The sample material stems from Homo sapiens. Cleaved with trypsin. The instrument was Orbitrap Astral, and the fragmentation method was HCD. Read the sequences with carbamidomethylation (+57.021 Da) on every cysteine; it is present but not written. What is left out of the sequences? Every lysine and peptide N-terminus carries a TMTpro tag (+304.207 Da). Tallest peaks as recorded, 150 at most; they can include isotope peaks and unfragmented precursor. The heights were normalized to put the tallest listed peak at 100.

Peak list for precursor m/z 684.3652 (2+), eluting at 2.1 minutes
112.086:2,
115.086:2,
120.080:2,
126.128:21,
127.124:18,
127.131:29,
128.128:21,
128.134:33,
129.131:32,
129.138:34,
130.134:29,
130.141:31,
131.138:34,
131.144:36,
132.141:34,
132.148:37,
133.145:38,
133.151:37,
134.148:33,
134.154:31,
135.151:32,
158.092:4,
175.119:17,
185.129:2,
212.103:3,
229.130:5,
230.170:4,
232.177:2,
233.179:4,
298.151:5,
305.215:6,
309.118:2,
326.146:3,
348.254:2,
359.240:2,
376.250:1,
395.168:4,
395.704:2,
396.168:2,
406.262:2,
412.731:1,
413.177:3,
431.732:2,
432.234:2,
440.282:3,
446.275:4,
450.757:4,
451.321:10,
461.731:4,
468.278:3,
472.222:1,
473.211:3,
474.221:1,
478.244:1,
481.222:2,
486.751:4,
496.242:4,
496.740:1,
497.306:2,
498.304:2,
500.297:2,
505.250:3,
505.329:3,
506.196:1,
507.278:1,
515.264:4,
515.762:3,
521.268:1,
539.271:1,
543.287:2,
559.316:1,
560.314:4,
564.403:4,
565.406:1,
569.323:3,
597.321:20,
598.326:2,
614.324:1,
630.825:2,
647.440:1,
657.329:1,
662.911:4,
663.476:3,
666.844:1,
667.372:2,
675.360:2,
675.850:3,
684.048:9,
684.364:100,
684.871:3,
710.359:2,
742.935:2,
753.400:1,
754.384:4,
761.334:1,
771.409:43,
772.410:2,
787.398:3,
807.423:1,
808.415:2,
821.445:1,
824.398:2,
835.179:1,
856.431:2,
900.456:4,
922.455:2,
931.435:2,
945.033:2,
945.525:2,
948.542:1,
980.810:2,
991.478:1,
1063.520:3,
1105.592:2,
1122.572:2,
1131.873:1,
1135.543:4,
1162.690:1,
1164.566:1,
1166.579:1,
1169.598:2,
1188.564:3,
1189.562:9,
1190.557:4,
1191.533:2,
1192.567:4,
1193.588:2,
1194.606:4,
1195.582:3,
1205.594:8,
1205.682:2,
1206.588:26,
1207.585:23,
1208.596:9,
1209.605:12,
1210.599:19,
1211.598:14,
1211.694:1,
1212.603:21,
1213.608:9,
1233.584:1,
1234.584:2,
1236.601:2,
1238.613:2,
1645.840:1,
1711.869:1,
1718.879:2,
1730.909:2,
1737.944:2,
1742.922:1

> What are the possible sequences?
YEPNNSLAR - 99%

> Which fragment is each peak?
175.12 = y1 +R, 359.24 = y3 +LA, 446.28 = y4 +S, 560.31 = y5 +N, 771.41 = y7 +PN, 900.46 = y8 +E, 468.28 = b1 +Y, 597.32 = b2 +E, 808.42 = b4 +PN, 922.46 = b5 +N, 1122.57 = b7 +SL, 158.09 = y1-17, 229.13 = y2-17, 543.29 = y5-17, 657.33 = y6-17, 753.40 = y7-18, 754.38 = y7-17, 991.48 = b6-18, 440.28 = a1, 569.32 = a2, 675.36 = parent-18(2+), 675.85 = parent-17(2+), 684.36 = parent(2+), 326.15 = internal PNN, 413.18 = internal PNNS, 112.09 = R-17 immonium, 305.22 = tag ion, 126.13 = tag reporter, 127.12 = tag reporter, 127.13 = tag reporter, 128.13 = tag reporter, 128.13 = tag reporter, 129.13 = tag reporter, 129.14 = tag reporter, 130.13 = tag reporter, 130.14 = tag reporter, 131.14 = tag reporter, 131.14 = tag reporter, 132.14 = tag reporter, 132.15 = tag reporter, 133.15 = tag reporter, 133.15 = tag reporter, 134.15 = tag reporter, 134.15 = tag reporter, 135.15 = tag reporter, 598.33 = b2 isotope, 684.87 = parent(2+) isotope, 772.41 = y7 isotope

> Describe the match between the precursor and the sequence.
The computed m/z is 684.3656; the error is therefore -0.5 ppm.

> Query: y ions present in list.
y1, y3, y4, y5, y7 and y8.